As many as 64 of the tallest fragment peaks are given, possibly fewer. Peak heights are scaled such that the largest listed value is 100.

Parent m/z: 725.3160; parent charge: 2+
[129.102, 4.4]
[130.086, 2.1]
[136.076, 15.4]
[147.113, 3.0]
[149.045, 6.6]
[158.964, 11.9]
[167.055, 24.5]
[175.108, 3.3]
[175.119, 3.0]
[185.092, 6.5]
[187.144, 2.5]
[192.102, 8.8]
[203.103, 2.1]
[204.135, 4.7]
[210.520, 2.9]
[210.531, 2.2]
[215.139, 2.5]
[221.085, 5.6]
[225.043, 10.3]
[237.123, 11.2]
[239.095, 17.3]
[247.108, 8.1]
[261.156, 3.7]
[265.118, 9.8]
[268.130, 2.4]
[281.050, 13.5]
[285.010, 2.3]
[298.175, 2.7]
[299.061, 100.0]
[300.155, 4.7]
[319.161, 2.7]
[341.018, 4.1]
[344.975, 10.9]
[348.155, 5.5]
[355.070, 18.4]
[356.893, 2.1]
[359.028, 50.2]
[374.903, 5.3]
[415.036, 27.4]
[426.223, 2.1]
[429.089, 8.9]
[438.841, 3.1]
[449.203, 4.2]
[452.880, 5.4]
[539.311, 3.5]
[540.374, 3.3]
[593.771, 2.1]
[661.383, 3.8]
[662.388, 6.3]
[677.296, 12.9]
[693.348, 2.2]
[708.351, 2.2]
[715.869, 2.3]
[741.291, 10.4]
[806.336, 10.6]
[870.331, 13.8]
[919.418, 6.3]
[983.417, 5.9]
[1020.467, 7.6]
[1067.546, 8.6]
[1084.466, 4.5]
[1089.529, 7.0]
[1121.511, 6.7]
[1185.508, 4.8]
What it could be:
- YTTTLEGM(+15.99)M(+15.99)ADGK | 0.99
PTMs: oxidation on M8 and oxidation on M9
Calculated monoisotopic mass: 1448.6163 Da
Intensity explained: 27%
Bonds covered: 8 of 12
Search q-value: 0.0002
From protein: Proline--tRNA ligase (proS, A0A060HMU1)
Species: Nitrososphaera viennensis
Assigned peaks: 147.11 (y1), 204.14 (y2), 319.16 (y3), 741.29 (y7), 870.33 (y8), 983.42 (y9), 1084.47 (y10), 1185.51 (y11), 265.12 (b2), 129.10 (y1-18), 130.09 (y1-17), 677.30 (y7-64), 806.34 (y8-64), 919.42 (y9-64), 1020.47 (y10-64), 1121.51 (y11-64), 247.11 (b2-18), 348.16 (b3-18), 449.20 (b4-18), 237.12 (a2), 136.08 (imm. Y)

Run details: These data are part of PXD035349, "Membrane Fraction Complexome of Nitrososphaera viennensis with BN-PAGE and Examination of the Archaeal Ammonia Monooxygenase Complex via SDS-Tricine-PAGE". Species: Nitrososphaera viennensis EN76. Conditions of this sample: strain: EN76; material: membrane fraction; medium: freshwater medium with ammonium chloride and pyruvate; setting: continuous bioreactor culture; extract: n-dodecyl-beta-D-maltoside solubilised membrane proteins, gel bands. The sample was digested using trypsin. Acquisition was done on Q Exactive HF. Fragment peaks have been charge-reduced to 1+ wherever their charge could be determined.